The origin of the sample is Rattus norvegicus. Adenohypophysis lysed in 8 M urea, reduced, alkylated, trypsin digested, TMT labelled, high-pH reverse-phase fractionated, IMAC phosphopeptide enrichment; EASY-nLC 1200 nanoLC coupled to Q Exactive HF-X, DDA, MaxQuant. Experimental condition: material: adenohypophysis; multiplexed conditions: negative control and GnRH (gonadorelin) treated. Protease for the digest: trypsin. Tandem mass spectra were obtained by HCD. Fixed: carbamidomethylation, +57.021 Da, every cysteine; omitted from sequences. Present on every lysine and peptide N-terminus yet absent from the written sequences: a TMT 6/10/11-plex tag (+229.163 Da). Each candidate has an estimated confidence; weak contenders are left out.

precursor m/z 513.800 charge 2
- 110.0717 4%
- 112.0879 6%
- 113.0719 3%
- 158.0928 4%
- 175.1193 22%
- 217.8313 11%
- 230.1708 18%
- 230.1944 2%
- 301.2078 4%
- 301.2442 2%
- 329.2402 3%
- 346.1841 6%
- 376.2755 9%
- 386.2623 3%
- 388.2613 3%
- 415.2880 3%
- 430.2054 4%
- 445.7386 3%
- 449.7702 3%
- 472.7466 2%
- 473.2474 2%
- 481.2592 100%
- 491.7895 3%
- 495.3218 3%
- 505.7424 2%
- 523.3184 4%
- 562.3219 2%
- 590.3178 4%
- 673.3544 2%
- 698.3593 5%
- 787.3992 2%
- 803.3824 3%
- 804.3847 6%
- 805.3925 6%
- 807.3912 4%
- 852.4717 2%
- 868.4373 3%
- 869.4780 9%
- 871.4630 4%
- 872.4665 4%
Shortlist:
- VGHVTER: probable
Calculated monoisotopic mass: 1025.5821 Da | Explained intensity: 27% | Bonds covered: 4 of 6 | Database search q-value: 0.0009 | Protein match: RNA-binding protein 39 (Rbm39, Q5BJP4) | Residues: 323-329
Peak assignments: y1+ at 175.1193, cleaved tag at 230.1708, imm(R-NH3) at 112.0879, y6+ at 698.3593, b3+ at 523.3184, y1-NH3+ at 158.0928, imm(H) at 110.0717, a3+ at 495.3218, b1+ at 329.2402, b2+ at 386.2623, b6+ at 852.4717, a1+ at 301.2442